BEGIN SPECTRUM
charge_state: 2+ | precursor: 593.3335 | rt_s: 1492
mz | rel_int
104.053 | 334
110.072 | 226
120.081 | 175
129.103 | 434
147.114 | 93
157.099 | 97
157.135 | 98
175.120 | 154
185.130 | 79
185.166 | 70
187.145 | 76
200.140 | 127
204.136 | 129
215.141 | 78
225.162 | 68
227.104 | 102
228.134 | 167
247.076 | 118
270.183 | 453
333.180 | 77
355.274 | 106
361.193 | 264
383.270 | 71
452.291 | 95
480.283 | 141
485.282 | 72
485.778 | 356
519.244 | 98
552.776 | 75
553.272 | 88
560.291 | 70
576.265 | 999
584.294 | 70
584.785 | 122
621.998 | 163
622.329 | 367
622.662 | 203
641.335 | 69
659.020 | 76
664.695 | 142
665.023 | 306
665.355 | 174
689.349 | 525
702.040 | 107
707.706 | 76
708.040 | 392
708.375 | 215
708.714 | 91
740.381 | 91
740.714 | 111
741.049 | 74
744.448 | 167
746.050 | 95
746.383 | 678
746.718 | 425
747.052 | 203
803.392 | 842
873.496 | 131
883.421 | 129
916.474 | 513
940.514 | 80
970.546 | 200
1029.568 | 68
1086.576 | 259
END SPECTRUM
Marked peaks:
576.265: y6
803.392: y8
689.349: y7
916.474: y9
270.183: b3
129.103: a2
1086.576: y11
228.134: internal IGG
480.283: b5-NH3
204.136: y2
355.274: a4
519.244: y5
157.099: b2
147.114: y1
333.180: y3
383.270: b4
1029.568: y10
Interpretation: VGLLNIGGEEGK
Est. probability: 99%
Other contenders: none in contention
Theoretical neutral mass: 1184.6401 Da
Error: +10.4 ppm
Intensity explained: 40%
Cleavages seen: 10 of 11
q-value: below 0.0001
Source protein: Phosphate acyltransferase (plsX, A0A8S0X0R7)
Precursor neutral mass: 1184.652 Da
Residues whose order the peaks leave open: G8-E9

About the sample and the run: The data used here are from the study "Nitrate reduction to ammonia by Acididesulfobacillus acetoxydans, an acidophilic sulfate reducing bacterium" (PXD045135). Species: Acididesulfobacillus acetoxydans. Digested with trypsin. Peptides were fragmented with HCD and the spectra were recorded on Orbitrap Exploris 480.